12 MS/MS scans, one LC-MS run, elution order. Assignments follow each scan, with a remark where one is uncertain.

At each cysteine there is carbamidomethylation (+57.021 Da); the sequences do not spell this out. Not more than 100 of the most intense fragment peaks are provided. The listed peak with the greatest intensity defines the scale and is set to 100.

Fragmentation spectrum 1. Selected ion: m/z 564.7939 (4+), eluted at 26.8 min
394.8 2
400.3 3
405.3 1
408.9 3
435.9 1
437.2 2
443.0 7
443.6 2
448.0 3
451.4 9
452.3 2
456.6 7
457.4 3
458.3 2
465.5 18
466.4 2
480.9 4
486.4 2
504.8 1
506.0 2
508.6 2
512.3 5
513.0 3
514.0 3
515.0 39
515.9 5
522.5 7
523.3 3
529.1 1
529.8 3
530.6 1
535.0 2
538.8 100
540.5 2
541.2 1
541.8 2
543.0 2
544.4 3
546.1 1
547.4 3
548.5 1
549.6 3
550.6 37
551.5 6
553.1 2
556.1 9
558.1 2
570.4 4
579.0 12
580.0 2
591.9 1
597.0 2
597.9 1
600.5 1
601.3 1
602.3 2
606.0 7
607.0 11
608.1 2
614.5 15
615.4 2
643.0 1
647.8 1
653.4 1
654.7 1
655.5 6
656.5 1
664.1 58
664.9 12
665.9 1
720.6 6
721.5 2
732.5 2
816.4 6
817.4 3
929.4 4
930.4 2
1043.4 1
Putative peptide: SNHISNYINLAGTLNQDKPR selected as M+1 (near certain)
Cleavages seen: 7 of 19
What each peak is: 400.3: y3+ | 515.0: y4+ | 550.6: y10++ | 607.0: y11++ | 664.1: y12++ | 816.4: b7+ | 929.4: b8+ | 465.5: b8++ | 579.0: b10++ | 614.5: b11++ | 515.9: y4+ isotope | 817.4: b7+ isotope | 930.4: b8+ isotope

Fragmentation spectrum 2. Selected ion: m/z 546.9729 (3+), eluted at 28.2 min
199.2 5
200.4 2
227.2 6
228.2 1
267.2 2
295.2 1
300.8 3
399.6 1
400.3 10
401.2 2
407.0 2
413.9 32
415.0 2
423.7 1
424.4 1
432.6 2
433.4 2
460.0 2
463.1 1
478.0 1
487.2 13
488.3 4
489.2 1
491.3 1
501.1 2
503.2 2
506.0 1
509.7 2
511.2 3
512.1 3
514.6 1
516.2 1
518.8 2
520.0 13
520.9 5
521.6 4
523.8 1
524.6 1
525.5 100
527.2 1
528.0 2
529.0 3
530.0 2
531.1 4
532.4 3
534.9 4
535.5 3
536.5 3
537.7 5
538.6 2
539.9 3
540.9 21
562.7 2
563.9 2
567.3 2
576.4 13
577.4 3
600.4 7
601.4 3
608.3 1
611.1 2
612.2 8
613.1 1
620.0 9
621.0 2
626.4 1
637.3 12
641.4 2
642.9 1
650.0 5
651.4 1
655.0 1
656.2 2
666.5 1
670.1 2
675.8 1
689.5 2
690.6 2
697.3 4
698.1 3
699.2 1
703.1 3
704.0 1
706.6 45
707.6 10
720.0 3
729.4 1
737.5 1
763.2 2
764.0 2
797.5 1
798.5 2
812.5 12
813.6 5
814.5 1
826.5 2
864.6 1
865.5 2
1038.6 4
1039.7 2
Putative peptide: LILTHFSPEISPQR selected as M+1 (near certain)
Cleavages seen: 7 of 13
What each peak is: 400.3: y3+ | 487.2: y4+ | 600.4: y5+ | 300.8: y5++ | 413.9: y7++ | 650.0: y11++ | 706.6: y12++ | 763.2: y13++ | 227.2: b2+ | 812.5: b7+ | 407.0: b7++ | 1038.6: b9+ | 520.0: b9++ | 576.4: b10++ | 620.0: b11++ | 199.2: a2+ | 540.9: precursor-H2O+++ | 401.2: y3+ isotope | 488.3: y4+ isotope | 601.4: y5+ isotope | 813.6: b7+ isotope | 1039.7: b9+ isotope

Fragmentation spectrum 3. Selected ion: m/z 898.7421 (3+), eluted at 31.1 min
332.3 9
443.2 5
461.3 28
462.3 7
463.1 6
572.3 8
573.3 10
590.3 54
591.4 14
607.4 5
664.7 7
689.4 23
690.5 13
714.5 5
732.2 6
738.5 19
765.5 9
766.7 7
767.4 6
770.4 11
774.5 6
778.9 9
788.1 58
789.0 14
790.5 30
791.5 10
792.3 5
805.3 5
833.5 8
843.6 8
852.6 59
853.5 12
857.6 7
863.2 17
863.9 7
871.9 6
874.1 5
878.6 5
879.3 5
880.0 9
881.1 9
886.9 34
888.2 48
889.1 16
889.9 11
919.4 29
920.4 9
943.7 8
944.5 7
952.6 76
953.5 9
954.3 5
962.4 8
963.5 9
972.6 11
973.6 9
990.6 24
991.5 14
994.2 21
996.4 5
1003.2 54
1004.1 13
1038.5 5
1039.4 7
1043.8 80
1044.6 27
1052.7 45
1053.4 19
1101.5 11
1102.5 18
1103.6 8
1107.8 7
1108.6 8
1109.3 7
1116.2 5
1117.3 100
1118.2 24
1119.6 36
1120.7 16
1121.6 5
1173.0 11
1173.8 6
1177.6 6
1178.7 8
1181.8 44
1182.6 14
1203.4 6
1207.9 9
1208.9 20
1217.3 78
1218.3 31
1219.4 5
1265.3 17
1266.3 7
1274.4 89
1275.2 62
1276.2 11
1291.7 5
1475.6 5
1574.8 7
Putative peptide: AYLDSGYKEGEDFVEAETVEEANK selected as M+1 (near certain)
Cleavages seen: 14 of 23
What each peak is: 332.3: y3+ | 461.3: y4+ | 590.3: y5+ | 689.4: y6+ | 790.5: y7+ | 919.4: y8+ | 990.6: y9+ | 1119.6: y10+ | 805.3: y14++ | 962.4: y17++ | 1116.2: y20++ | 770.4: b7+ | 1475.6: b13+ | 738.5: b13++ | 1574.8: b14+ | 788.1: b14++ | 852.6: b15++ | 888.2: b16++ | 952.6: b17++ | 1003.2: b18++ | 1052.7: b19++ | 1117.3: b20++ | 1181.8: b21++ | 1217.3: b22++ | 1274.4: b23++ | 443.2: y4-H2O+ | 572.3: y5-H2O+ | 573.3: y5-NH3+ | 972.6: y9-H2O+ | 1101.5: y10-H2O+ | 1102.5: y10-NH3+ | 778.9: b14-H2O++ | 843.6: b15-H2O++ | 943.7: b17-H2O++ | 994.2: b18-H2O++ | 1265.3: b23-H2O++ | 1043.8: b19-H2O++ or y18++ | 462.3: y4+ isotope | 591.4: y5+ isotope | 690.5: y6+ isotope | 791.5: y7+ isotope | 920.4: y8+ isotope | 991.5: y9+ isotope | 1103.6: y10-NH3+ isotope | 1120.7: y10+ isotope

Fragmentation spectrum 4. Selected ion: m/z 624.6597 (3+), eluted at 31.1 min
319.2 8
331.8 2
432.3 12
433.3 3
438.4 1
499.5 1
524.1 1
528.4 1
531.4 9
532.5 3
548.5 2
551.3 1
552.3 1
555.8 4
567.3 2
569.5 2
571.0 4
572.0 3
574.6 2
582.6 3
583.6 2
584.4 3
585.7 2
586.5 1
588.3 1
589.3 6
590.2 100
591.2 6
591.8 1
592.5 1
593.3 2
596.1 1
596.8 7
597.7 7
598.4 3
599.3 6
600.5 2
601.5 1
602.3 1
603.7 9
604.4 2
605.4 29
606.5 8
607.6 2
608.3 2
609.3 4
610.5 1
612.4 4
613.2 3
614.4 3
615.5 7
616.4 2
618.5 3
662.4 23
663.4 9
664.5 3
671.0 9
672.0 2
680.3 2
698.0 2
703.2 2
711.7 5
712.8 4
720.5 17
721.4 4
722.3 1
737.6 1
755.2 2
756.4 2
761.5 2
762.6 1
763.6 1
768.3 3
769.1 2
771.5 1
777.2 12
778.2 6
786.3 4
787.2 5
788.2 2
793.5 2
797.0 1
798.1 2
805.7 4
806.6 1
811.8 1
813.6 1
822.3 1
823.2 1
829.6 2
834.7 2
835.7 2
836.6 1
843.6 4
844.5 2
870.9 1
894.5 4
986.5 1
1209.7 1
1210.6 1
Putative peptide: NALFHANLDNVMVIGSR selected as M+1 (near certain)
Cleavages seen: 8 of 16
What each peak is: 319.2: y3+ | 432.3: y4+ | 531.4: y5+ | 662.4: y6+ | 787.2: y14++ | 843.6: y15++ | 555.8: b10++ | 605.4: b11++ | 671.0: b12++ | 720.5: b13++ | 777.2: b14++ | 805.7: b15++ | 433.3: y4+ isotope | 532.5: y5+ isotope | 663.4: y6+ isotope

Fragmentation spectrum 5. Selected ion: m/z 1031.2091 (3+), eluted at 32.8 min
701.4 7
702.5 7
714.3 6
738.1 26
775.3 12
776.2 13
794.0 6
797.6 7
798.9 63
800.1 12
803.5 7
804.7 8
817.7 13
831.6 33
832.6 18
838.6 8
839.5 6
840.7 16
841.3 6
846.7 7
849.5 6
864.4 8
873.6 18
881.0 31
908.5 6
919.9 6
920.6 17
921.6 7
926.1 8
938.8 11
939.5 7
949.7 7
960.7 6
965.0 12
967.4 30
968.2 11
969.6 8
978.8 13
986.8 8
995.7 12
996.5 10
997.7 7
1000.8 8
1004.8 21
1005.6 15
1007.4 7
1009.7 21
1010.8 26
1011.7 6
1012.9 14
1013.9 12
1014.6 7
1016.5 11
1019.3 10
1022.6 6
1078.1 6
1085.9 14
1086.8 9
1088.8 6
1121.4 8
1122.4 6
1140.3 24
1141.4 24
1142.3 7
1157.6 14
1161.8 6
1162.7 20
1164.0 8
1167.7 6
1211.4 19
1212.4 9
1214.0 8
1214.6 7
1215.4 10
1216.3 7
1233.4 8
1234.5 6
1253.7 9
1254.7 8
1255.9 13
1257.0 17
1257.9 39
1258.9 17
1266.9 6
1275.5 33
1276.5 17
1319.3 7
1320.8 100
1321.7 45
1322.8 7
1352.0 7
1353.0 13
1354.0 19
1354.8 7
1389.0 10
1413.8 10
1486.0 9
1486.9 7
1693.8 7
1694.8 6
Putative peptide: ALEAGVQVM[+15.9949]IEGPGHVPLNQ[+0.9840]IATTMQLQK selected as M+1 (toss-up); else ALEAGVQVM[+15.9949]IEGPGHVPLNQIATTMQLQK selected as M+2 (long shot); else ALEAGVQVM[+15.9949]IEGPGHVPLN[+0.9840]QIATTMQLQK selected as M+1 (long shot)
What each peak is (top candidate): 849.5: y7+ | 920.6: y8+ | 1162.7: y10+ | 967.4: y18++ | 1088.8: y20++ | 775.3: y21+++ | 1275.5: y23++ | 1354.0: y25++ | 1157.6: b11+ | 1214.6: b12+ | 965.0: b19++ | 921.6: y8+ isotope

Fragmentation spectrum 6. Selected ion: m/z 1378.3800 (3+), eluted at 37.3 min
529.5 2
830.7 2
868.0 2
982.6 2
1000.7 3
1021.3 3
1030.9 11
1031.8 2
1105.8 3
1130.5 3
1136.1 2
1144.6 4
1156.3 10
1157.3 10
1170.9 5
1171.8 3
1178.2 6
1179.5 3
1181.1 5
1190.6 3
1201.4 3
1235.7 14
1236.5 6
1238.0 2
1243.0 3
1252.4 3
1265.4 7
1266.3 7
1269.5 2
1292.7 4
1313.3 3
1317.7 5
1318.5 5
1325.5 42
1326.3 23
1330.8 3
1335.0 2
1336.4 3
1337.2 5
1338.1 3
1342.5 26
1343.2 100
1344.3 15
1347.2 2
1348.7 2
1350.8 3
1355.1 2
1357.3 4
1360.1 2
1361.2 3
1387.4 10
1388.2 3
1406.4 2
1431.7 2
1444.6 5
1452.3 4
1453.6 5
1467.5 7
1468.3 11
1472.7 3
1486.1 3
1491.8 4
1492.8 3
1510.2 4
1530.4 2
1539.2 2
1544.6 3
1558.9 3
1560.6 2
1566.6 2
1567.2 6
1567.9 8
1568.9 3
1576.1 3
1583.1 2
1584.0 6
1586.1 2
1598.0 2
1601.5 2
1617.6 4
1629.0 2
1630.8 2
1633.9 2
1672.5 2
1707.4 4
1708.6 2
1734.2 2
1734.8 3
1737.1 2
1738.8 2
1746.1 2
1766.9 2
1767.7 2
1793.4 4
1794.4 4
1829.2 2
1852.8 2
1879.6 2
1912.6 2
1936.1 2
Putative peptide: QAIDGDTAQVGPQIAEHLNIPN[+0.9840]ISYAEDIKVEGDAVIVK selected as M+1 (long shot); else QAIDGDTAQVGPQIAEHLN[+0.9840]IPNISYAEDIKVEGDAVIVK selected as M+1 (long shot); else QAIDGDTAQVGPQIAEHLNIPNISYAEDIKVEGDAVIVK selected as M+2 (long shot)
What each peak is (top candidate): 1030.9: y19++ | 1766.9: y33++ | 1235.7: y35+++ | 1630.8: y15-H2O+ | 1325.5: y24-H2O++

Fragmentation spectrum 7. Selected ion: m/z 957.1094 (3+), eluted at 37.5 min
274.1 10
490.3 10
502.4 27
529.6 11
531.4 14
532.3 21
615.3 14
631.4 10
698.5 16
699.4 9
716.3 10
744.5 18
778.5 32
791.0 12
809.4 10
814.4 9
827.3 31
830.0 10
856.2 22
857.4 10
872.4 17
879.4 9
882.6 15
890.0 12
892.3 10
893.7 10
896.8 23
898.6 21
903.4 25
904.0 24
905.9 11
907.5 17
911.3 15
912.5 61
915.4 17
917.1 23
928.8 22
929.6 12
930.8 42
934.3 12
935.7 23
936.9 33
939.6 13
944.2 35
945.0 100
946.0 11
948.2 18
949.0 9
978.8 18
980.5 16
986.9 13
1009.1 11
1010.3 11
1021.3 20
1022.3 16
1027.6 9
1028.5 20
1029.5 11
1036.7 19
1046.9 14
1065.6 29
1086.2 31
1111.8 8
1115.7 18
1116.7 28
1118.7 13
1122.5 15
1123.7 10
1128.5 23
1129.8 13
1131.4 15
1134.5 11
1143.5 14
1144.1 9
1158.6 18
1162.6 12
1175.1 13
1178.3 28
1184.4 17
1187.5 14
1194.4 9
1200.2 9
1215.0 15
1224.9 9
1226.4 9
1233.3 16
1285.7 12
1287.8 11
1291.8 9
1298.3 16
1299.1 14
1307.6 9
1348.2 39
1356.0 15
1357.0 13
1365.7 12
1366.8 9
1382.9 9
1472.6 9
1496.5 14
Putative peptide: EAELAALEAEMEQDDTGSAEYIEVVR selected as M+1 (near certain)
Cleavages seen: 11 of 25
What each peak is: 274.1: y2+ | 502.4: y4+ | 778.5: y6+ | 907.5: y7+ | 1065.6: y9+ | 1122.5: y10+ | 856.2: y15++ | 1086.2: y19++ | 1178.3: y21++ | 698.5: b7+ | 827.3: b8+ | 1027.6: b10+ | 1158.6: b11+ | 1298.3: b24++ | 912.5: y16-H2O++ | 936.9: b18-H2O++ | 1118.7: b21-H2O++ | 699.4: b7+ isotope | 1123.7: y10+ isotope

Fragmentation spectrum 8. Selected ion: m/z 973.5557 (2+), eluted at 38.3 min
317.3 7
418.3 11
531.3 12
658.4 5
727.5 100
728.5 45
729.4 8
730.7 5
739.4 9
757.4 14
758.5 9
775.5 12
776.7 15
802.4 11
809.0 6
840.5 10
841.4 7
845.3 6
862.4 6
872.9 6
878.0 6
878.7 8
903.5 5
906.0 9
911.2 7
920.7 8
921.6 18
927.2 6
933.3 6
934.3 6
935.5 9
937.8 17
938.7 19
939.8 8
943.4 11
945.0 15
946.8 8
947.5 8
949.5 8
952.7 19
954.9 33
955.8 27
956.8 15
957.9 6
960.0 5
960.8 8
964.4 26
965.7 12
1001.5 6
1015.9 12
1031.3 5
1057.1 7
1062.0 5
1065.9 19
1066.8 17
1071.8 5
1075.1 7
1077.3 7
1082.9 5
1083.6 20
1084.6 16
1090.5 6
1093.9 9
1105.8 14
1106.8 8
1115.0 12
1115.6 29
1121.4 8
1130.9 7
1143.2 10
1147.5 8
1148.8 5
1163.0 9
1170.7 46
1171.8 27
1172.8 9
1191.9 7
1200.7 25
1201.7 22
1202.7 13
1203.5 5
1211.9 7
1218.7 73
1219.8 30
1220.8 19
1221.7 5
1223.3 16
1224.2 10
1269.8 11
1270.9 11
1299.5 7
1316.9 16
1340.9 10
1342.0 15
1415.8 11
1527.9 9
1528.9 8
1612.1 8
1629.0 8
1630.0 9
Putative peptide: GTIFSVAVSENIPVLTGLK selected as M+1 (near certain)
Cleavages seen: 10 of 18
What each peak is: 317.3: y3+ | 418.3: y4+ | 531.3: y5+ | 727.5: y7+ | 840.5: y8+ | 954.9: y9+ | 1083.6: y10+ | 1170.7: y11+ | 1269.8: y12+ | 1340.9: y13+ | 775.5: b8+ | 862.4: b9+ | 1218.7: b12+ | 1527.9: b15+ | 1629.0: b16+ | 658.4: b7-H2O+ | 757.4: b8-H2O+ | 1200.7: b12-H2O+ | 728.5: y7+ isotope | 841.4: y8+ isotope | 1084.6: y10+ isotope | 1171.8: y11+ isotope | 1219.8: b12+ isotope | 1270.9: y12+ isotope | 1528.9: b15+ isotope | 1630.0: b16+ isotope

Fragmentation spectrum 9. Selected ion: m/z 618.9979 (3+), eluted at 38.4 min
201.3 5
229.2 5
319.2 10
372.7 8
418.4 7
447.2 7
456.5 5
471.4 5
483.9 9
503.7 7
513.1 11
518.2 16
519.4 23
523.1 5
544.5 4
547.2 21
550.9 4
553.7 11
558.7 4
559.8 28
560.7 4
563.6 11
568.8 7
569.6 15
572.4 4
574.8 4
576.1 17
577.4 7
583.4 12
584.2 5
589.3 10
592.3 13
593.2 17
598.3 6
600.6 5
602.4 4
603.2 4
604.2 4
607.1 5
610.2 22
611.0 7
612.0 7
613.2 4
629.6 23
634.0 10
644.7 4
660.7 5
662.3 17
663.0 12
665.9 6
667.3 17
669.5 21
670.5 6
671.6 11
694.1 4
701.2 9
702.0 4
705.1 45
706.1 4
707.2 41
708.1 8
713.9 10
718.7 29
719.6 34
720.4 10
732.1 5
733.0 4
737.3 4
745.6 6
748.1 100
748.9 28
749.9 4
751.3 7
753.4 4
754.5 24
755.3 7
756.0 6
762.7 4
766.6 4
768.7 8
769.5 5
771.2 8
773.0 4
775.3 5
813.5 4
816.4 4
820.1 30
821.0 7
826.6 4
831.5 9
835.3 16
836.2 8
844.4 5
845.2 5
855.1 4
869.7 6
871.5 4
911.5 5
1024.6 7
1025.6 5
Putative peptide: VSGDSPIIAALIEAAQN[+0.9840]GK (near certain)
Cleavages seen: 8 of 18
What each peak is: 319.2: y3+ | 447.2: y4+ | 518.2: y5+ | 589.3: y6+ | 831.5: y8+ | 835.3: y17++ | 911.5: b10+ | 1024.6: b11+ | 513.1: b11++ | 569.6: b12++ | 634.0: b13++ | 669.5: b14++ | 705.1: b15++ | 1025.6: b11+ isotope

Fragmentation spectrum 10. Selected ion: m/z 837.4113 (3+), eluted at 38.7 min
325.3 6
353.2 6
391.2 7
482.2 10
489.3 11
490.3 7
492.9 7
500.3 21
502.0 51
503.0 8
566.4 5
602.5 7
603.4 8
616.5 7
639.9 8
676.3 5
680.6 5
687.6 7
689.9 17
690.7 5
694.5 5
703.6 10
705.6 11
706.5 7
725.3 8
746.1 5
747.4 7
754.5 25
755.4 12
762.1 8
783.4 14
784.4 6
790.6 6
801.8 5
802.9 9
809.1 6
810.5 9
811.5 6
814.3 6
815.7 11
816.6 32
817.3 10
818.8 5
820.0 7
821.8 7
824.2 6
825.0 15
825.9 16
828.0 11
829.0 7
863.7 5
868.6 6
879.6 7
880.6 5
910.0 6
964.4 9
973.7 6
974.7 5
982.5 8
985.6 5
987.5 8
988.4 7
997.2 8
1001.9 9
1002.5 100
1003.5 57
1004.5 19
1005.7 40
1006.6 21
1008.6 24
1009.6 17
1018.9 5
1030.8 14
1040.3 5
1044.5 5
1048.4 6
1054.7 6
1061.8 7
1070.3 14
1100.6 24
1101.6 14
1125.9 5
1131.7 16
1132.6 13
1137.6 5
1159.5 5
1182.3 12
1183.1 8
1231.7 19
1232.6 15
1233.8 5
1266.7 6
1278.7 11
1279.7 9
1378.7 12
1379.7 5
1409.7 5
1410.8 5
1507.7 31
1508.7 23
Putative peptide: EAGIEPSVGFIMFEPDSTINDLK selected as M+1 (near certain)
Cleavages seen: 12 of 22
What each peak is: 489.3: y4+ | 602.5: y5+ | 1002.5: y9+ | 502.0: y9++ | 1131.7: y10+ | 566.4: y10++ | 1278.7: y11+ | 639.9: y11++ | 1409.7: y12+ | 705.6: y12++ | 762.1: y13++ | 1005.7: y18++ | 1070.3: y19++ | 500.3: b5+ | 783.4: b8+ | 987.5: b10+ | 1100.6: b11+ | 1231.7: b12+ | 616.5: b12++ | 1378.7: b13+ | 689.9: b13++ | 1507.7: b14+ | 754.5: b14++ | 802.9: b15++ | 1182.3: b22++ | 353.2: b4-H2O+ | 482.2: b5-H2O+ | 784.4: b8+ isotope | 1003.5: y9+ isotope | 1101.6: b11+ isotope | 1132.6: y10+ isotope | 1232.6: b12+ isotope | 1279.7: y11+ isotope | 1379.7: b13+ isotope | 1410.8: y12+ isotope | 1508.7: b14+ isotope

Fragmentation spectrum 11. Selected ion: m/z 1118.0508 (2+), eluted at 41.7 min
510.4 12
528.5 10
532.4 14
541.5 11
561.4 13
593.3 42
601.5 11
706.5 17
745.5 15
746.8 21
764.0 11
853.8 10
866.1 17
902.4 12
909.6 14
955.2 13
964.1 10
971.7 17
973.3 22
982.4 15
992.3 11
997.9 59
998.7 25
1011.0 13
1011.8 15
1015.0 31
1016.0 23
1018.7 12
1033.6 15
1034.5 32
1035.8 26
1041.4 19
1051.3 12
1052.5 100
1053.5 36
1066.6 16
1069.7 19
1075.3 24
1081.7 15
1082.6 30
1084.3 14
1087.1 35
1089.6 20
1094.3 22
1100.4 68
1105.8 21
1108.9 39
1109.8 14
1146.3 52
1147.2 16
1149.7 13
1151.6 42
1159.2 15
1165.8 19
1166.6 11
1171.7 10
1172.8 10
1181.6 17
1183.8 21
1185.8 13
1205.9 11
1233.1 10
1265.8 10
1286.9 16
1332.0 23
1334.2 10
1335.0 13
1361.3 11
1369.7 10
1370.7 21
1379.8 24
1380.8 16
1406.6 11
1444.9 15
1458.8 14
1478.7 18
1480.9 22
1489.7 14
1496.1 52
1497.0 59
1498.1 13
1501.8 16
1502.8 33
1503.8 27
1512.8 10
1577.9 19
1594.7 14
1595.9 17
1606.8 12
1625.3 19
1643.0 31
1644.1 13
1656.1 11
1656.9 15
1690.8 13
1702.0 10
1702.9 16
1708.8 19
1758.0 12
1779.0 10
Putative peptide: TILEALNTDLVCDAIN[+0.9840]TAMR (near certain)
Cleavages seen: 12 of 19
What each peak is: 593.3: y5+ | 706.5: y6+ | 1052.5: y9+ | 1151.6: y10+ | 1379.8: y12+ | 1480.9: y13+ | 1594.7: y14+ | 1779.0: y16+ | 528.5: b5+ | 971.7: b9+ | 1183.8: b11+ | 1458.8: b13+ | 1643.0: b15+ | 1758.0: b16+ | 1034.5: y9-H2O+ | 510.4: b5-H2O+ | 1066.6: b10-H2O+ | 1165.8: b11-H2O+ | 1512.8: b14-NH3+ | 1108.9: precursor-H2O++ | 1053.5: y9+ isotope | 1166.6: b11-H2O+ isotope | 1380.8: y12+ isotope | 1595.9: y14+ isotope | 1644.1: b15+ isotope

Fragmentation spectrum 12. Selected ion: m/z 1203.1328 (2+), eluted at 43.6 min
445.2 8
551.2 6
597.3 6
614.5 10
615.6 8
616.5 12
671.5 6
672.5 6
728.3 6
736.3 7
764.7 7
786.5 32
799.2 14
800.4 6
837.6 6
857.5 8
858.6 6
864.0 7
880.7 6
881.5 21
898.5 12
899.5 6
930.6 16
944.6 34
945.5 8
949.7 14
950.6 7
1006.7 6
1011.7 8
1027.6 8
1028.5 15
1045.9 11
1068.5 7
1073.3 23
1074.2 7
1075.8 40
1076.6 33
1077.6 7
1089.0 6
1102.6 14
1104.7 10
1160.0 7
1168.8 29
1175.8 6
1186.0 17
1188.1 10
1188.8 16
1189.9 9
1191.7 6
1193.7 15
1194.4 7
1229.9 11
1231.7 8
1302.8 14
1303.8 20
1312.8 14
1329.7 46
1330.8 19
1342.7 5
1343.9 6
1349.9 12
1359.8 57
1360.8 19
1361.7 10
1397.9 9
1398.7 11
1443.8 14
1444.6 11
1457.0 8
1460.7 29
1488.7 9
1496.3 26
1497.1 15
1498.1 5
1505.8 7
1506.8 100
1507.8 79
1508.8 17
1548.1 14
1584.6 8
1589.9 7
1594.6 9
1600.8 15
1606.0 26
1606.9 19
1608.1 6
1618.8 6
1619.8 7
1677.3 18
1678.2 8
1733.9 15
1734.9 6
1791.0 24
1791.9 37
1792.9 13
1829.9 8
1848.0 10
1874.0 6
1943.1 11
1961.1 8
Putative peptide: LDTNAVNAVFGNIMSADILNAIK selected as M+1 (near certain)
Cleavages seen: 14 of 22
What each peak is: 445.2: y4+ | 671.5: y6+ | 786.5: y7+ | 857.5: y8+ | 944.6: y9+ | 1075.8: y10+ | 1188.8: y11+ | 1302.8: y12+ | 1359.8: y13+ | 1506.8: y14+ | 1606.0: y15+ | 1791.0: y17+ | 1961.1: y19+ | 614.5: b6+ | 728.3: b7+ | 799.2: b8+ | 898.5: b9+ | 1102.6: b11+ | 1329.7: b13+ | 1460.7: b14+ | 1618.8: b16+ | 1733.9: b17+ | 1342.7: y13-NH3+ | 597.3: b6-NH3+ | 881.5: b9-NH3+ | 1027.6: b10-H2O+ | 1028.5: b10-NH3+ | 1312.8: b13-NH3+ | 1443.8: b14-NH3+ | 1600.8: b16-H2O+ | 1829.9: b18-NH3+ | 1943.1: y19-H2O+ or b19-NH3+ | 1193.7: precursor-H2O++ | 800.4: b8+ isotope | 899.5: b9+ isotope | 945.5: y9+ isotope | 1076.6: y10+ isotope | 1189.9: y11+ isotope | 1330.8: b13+ isotope | 1343.9: y13-NH3+ isotope | 1360.8: y13+ isotope | 1444.6: b14-NH3+ isotope | 1507.8: y14+ isotope | 1606.9: y15+ isotope | 1619.8: b16+ isotope | 1734.9: b17+ isotope

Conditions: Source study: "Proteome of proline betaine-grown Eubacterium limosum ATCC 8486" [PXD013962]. Organism of origin: Eubacterium limosum. Sample details: strain: ATCC 8486; material: cells; medium: defined medium with 50 mM proline betaine; treatment: growth substrate proline betaine. The peptides come from proteins digested with trypsin. For these measurements the instrument was Orbitrap Fusion. Low-resolution MS/MS; allow 0.5 m/z on fragment masses.